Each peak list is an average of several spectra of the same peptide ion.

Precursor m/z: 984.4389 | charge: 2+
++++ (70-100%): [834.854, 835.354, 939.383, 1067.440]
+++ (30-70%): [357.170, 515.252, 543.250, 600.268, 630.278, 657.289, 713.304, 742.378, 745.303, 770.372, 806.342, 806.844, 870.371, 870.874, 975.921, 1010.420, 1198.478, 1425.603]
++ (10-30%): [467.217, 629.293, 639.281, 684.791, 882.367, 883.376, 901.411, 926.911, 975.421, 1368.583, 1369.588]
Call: DLAGWGGLMGAGHDYYER
Reliability: very strong, 99%
Other possibilities: none found
Calculated monoisotopic mass: 1966.8632 Da; Order not shown by the fragments: Y16-R18
Peak identities: b(4) 357.17, y(3) 467.22, a(5) 515.25, b(5) 543.25, b(6) 600.27, a(7) 629.29, y(4) 630.28, b(7)-H2O 639.28, b(7) 657.29, y(12)^2+ 684.79, y(13)^2+ 713.30, a(8) 742.38, y(5) 745.30, b(8) 770.37, y(14)^2+ 806.34, y(14)^2+ M+1 806.84, y(15)^2+ 834.85, y(15)^2+ M+1 835.35, y(16)^2+ 870.37, y(16)^2+ M+1 870.87, y(6) 882.37, y(6) M+1 883.38, b(9) 901.41, y(17)^2+ 926.91, y(7) 939.38, p-H2O^2+ 975.42, p-NH3^2+ 975.92, y(8) 1010.42, y(9) 1067.44, y(10) 1198.48, y(12) 1368.58, y(12) M+1 1369.59, y(13) 1425.60

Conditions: The material is from Zea mays. How were the ions fragmented? By CID.